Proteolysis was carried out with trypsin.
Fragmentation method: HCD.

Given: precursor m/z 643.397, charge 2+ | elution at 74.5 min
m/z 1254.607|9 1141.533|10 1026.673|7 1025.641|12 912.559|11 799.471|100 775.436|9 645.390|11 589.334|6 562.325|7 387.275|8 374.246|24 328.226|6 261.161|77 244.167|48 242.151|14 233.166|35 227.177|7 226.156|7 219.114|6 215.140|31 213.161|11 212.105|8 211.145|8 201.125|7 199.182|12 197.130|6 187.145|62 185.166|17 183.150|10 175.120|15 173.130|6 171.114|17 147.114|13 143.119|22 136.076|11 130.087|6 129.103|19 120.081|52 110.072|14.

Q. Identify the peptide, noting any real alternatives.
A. IFLIPISDVIR (confidence 99%)

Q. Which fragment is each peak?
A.
799.471 y7
261.161 b2
120.081 Imm-F
233.166 a2
374.246 b3
185.166 int VI-CO
175.120 y1
1025.641 y9
199.182 int LI-CO
213.161 int VI
912.559 y8
183.150 int IP-CO
211.145 int IP
387.275 y3
201.125 int IS
227.177 int LI
589.334 y5
173.130 int IS-CO

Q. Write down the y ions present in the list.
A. y1, y3, y5, y7, y8 and y9.

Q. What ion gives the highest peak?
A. m/z: 799.471 | Ion: y7 | Description: the last 7 residues (PISDVIR), charge 1+

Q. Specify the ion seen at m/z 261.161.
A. Peak m/z 261.161 -> b2: the first 2 residues (IF), charge 1+.

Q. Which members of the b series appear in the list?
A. b2 and b3.